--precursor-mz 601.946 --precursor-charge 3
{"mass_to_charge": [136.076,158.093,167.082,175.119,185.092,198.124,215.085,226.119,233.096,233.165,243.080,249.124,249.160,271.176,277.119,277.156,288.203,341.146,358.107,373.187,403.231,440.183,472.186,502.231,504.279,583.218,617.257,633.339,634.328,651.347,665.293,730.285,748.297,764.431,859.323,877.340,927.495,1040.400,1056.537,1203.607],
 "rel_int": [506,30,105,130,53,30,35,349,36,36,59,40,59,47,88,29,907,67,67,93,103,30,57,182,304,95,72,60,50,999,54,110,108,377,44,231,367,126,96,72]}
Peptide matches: {"EMDPQFEYLFTDLR": "99%"}
Theoretical neutral mass: 1802.8185 Da; Stretches of unproven order: E1-Q5
Identified fragments:
175.12 → y1
288.20 → y2
403.23 → y3
504.28 → y4
651.35 → y5
764.43 → y6
927.50 → y7
1056.54 → y8
1203.61 → y9
748.30 → b6
877.34 → b7
1040.40 → b8
158.09 → y1-NH3
271.18 → y2-NH3
633.34 → y5-H2O
243.08 → b2-H2O
358.11 → b3-H2O
583.22 → b5-H2O
730.29 → b6-H2O
859.32 → b7-H2O
233.10 → a2
198.12 → int(PQ-CO)
226.12 → int(PQ)
249.12 → int(FT)
249.16 → int(YL-CO)
277.12 → int(FE)
277.16 → int(YL)
341.15 → int(DPQ)
373.19 → int(PQF)
440.18 → int(FEY)
472.19 → int(MDPQ)
502.23 → int(PQFE)
665.29 → int(PQFEY)
136.08 → Y immonium

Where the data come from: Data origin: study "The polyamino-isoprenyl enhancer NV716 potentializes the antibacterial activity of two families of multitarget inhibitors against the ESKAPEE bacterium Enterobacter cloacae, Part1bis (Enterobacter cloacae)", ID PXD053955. Organism: Enterobacter cloacae. Sample details: strain: ATCC 23355; material: cell lysate; extract: streptavidin enrichment of click-labelled proteins. Digestion: trypsin. Spectrometer: Q Exactive Plus. Note that fragments of known charge are reported as if singly charged.